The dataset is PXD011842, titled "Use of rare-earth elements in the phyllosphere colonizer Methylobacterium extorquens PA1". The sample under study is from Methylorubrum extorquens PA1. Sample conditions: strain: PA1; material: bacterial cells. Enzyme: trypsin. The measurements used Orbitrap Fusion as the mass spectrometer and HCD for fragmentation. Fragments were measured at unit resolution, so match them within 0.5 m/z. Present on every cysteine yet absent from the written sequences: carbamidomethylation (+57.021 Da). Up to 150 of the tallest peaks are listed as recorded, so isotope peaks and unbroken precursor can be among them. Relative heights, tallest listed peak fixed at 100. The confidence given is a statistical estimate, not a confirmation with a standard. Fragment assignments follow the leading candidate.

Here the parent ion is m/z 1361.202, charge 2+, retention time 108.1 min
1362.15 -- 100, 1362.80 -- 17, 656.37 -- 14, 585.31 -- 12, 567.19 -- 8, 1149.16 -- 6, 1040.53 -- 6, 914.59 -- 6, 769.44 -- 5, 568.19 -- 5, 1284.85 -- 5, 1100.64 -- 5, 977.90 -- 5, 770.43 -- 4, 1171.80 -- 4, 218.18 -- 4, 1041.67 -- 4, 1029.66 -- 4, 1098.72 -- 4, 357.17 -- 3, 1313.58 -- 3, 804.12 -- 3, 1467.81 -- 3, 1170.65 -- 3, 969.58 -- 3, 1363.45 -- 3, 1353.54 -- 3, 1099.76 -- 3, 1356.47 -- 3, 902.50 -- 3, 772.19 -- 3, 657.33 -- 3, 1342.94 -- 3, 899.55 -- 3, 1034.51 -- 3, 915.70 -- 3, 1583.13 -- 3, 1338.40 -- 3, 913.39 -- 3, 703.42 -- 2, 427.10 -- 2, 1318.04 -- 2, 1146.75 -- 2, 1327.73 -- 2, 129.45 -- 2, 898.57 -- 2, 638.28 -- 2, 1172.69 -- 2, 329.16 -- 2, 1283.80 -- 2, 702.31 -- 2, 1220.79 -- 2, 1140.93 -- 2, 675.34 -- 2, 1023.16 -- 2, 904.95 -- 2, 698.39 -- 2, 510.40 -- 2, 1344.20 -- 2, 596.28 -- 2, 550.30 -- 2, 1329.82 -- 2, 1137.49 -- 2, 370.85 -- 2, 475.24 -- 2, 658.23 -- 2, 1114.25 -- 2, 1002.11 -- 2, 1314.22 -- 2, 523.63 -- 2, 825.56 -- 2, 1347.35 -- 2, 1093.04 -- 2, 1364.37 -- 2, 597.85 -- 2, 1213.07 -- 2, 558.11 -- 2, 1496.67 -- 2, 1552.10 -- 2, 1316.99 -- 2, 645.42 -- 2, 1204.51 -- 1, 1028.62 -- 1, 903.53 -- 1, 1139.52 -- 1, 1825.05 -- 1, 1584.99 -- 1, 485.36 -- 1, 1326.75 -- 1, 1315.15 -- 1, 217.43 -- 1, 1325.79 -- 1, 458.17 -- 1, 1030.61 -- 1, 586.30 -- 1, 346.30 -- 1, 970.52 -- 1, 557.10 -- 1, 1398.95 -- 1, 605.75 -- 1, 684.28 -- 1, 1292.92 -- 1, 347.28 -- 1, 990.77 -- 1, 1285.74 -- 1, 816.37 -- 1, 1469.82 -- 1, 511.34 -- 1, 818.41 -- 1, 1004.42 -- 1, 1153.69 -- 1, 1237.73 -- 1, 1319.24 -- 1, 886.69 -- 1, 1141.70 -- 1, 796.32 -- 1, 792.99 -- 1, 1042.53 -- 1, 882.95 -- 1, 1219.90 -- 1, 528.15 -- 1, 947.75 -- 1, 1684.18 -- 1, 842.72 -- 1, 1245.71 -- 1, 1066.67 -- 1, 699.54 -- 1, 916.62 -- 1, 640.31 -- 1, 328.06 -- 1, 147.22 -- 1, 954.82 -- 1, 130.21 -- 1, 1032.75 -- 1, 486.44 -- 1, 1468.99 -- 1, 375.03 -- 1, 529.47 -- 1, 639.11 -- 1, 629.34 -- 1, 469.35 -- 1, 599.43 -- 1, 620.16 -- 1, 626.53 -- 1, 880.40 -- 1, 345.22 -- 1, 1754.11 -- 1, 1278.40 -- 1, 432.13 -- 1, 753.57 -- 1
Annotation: 147.22 = y1, 218.18 = y2, 346.30 = y3, 475.24 = y4, 914.59 = y8, 1028.62 = y9, 1170.65 = y11, 1283.80 = y12, 1467.81 = y14, 427.10 = b4, 528.15 = b5, 585.31 = b6, 656.37 = b7, 769.44 = b8, 898.57 = b9, 969.58 = b10, 1040.53 = b11, 1139.52 = b12, 1325.79 = b14, 567.19 = b6-H2O, 638.28 = b7-H2O, 880.40 = b9-H2O, 586.30 = b6 13C, 639.11 = b7-H2O 13C, 657.33 = b7 13C, 915.70 = y8 13C, 970.52 = b10 13C, 1041.67 = b11 13C, 1326.75 = b14 13C, 1468.99 = y14 13C
Rank 1: [Gln->pyro-Glu]-QVTDTGAIEAAVDAIIAANPDKVEQAK [very high]
Modifications: cyclisation to pyroglutamate on the N-terminus
Matched intensity: 23%
Protein match: Aspartyl/glutamyl-tRNA(Asn/Gln) amidotransferase subunit B (gatB, A9VWZ8)
Position in protein: 427-453
Species: Methylorubrum extorquens